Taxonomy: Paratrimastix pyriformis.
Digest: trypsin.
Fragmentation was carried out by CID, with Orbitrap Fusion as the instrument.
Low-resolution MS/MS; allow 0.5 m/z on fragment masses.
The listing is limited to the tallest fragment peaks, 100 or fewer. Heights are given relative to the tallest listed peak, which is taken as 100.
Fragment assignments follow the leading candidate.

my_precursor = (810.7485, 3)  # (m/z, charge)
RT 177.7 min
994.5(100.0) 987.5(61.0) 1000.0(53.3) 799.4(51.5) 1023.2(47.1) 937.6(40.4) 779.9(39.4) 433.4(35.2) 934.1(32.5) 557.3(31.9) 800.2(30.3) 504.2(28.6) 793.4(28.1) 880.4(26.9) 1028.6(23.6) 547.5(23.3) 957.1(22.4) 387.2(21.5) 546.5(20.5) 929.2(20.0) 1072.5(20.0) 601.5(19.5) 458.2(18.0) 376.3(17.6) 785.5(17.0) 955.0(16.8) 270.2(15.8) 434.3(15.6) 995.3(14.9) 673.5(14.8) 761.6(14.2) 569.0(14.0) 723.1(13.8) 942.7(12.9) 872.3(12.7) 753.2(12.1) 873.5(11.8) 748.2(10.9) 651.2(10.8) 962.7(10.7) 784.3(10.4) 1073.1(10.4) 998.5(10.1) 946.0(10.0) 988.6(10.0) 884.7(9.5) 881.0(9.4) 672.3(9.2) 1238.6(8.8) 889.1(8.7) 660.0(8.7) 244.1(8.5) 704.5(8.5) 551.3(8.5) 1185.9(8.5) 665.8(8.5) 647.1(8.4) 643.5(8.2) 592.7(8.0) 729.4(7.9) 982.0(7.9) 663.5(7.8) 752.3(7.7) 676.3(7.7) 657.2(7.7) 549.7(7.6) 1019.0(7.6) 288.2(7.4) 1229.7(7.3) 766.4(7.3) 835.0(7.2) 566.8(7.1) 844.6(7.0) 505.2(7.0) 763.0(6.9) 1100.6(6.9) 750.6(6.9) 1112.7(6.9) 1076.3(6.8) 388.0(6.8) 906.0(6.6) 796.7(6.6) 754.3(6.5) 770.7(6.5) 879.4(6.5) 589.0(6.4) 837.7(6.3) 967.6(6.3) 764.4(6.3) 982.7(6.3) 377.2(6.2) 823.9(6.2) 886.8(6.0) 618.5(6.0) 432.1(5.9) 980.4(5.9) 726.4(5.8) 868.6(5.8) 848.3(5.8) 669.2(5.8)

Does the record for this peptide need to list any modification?
Yes. Modification(s): acetylation on the N-terminus and a TMT 6/10/11-plex tag on K20.

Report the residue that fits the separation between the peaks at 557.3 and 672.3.
The peaks are 115.0 apart, matching aspartate (D) with residue mass 115.0.

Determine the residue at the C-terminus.
K (lysine).

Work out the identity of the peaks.
288.2: b3; 376.3: y1; 377.2: y1 13C; 387.2: b4; 388.0: b4 13C; 458.2: b5; 504.2: y2; 505.2: y2 13C; 557.3: b6; 601.5: y8++; 672.3: b7; 779.9: y11++; 785.5: b8; 937.6: y14++; 955.0: b18-H2O++; 1019.0: b19-H2O++; 1072.5: y17++ or a11; 1100.6: b11; 1229.7: b12

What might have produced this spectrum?
(ac)-SSAVAVDISDLESAYQTFQK(tmt) - almost certain

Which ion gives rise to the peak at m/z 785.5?
The peak at m/z 785.5 is assigned to b8, which represents the first 8 residues (SSAVAVDI), charge 1+.

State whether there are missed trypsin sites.
Count: 0.